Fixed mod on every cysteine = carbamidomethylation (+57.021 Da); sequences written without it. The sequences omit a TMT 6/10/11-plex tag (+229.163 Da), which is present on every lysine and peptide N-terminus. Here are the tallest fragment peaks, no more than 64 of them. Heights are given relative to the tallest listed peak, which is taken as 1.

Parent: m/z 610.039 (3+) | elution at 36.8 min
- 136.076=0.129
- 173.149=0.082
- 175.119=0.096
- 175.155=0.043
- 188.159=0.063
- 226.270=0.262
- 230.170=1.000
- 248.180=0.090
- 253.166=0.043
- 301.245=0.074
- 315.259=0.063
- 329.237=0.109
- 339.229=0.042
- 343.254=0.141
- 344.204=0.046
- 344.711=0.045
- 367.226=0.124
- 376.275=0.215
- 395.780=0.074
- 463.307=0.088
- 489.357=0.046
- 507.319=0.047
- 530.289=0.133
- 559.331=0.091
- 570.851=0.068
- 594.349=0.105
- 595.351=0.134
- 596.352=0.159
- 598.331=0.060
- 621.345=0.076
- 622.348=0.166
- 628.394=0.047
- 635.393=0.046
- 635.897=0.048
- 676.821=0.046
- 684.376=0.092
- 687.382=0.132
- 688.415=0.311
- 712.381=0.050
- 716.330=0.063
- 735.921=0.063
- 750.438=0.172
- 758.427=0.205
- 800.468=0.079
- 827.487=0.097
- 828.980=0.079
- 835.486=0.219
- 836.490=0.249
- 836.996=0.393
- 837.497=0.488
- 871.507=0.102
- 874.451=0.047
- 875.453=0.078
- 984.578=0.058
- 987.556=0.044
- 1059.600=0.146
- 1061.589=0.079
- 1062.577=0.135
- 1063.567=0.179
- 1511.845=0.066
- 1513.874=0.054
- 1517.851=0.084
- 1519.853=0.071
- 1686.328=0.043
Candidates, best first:
- VTEQALLRPQSK 0.99
Modified residues: only the fixed ones | Chemical formula: C75[13C]8H144N20[15N]2O23 | Intensity explained: 36% | Bonds covered: 9 of 11 | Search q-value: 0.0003 | Source protein: Pleckstrin homology domain-containing family A member 1 (PLEKHA1, Q9HB21) | Protein positions: 370-381 | Residues whose order the peaks leave open: T2-E3, P9-Q10
Peak annotations: 230.170: whole tag, 301.245: a1, 329.237: b1, 344.711: y4 2+, 376.275: y1, 463.307: y2, 559.331: b3, 570.851: b8 2+, 635.393: y9 2+, 635.897: y9 2+ isotope, 687.382: b4, 688.415: y4, 750.438: y11 2+, 758.427: b5, 827.487: y5-NH3, 871.507: b6, 984.578: b7

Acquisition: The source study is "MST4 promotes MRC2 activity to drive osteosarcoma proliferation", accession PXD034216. Organism of origin: Homo sapiens. Experimental condition: strain: SaOS-2; material: osteosarcoma cells; tmt mix: MST4 overexpression and empty vector control, three replicates each. Proteolysis: trypsin. Acquired on Orbitrap Fusion with HCD.